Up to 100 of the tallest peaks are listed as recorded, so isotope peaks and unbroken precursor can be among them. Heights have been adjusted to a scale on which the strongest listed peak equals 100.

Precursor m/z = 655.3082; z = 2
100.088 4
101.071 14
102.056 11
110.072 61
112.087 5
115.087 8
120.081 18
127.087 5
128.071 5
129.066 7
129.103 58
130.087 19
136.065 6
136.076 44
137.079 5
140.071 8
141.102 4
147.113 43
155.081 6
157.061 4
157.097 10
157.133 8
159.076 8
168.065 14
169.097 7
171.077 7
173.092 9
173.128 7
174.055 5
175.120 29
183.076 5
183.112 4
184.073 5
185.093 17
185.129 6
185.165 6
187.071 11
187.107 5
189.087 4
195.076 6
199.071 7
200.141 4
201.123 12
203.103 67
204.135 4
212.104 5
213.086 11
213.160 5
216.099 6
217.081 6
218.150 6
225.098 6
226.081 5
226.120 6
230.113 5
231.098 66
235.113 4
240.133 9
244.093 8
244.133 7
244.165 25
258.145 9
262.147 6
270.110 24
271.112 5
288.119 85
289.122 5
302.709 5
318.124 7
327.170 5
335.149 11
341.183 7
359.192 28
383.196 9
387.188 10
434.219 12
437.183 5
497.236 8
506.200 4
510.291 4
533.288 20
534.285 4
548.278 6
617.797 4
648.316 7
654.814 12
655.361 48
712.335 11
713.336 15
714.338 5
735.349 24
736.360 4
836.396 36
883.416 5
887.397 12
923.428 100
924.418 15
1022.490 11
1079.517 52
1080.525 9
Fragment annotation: y1 +R = 175.120; y2 +C[+57.0215] = 335.149; y3 +V = 434.219; y4 +V = 533.288; y5 +D = 648.316; y6 +S = 735.349; y7 +T = 836.396; y8 +S = 923.428; y9 +V = 1022.490; y10 +G = 1079.517; b2 +TE = 231.098; b3 +G = 288.119; b4 +V = 387.188; y2-NH3 = 318.124; b2-H2O = 213.086; b3-H2O = 270.110; a2 = 203.103; a4 = 359.192; internal GV-CO = 129.103; internal GV = 157.097; internal EG-CO = 159.076; internal VS-H2O = 169.097; internal ST-H2O = 171.077; internal EG = 187.071; internal VS = 187.107; internal ST = 189.087; imm(E) = 102.056; imm(R-NH3) = 112.087; b3-H2O isotope = 271.112; b3 isotope = 289.122; y10 isotope = 1080.525
Call: TEGVSTSDVVC[+57.0215]R
Certainty: secure
Molecular formula: C51H88N16O22S; Error: +3.0 ppm; Source protein: Putative choline-phosphate cytidylyltransferase (pcyt-1, P49583); Residues: 201-212; Organism: Caenorhabditis elegans

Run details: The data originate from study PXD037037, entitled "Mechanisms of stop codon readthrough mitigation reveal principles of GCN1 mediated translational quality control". Species in the dataset: Caenorhabditis elegans and Homo sapiens. Protease: trypsin. For these measurements the instrument was Q Exactive HF and fragmentation was done by HCD.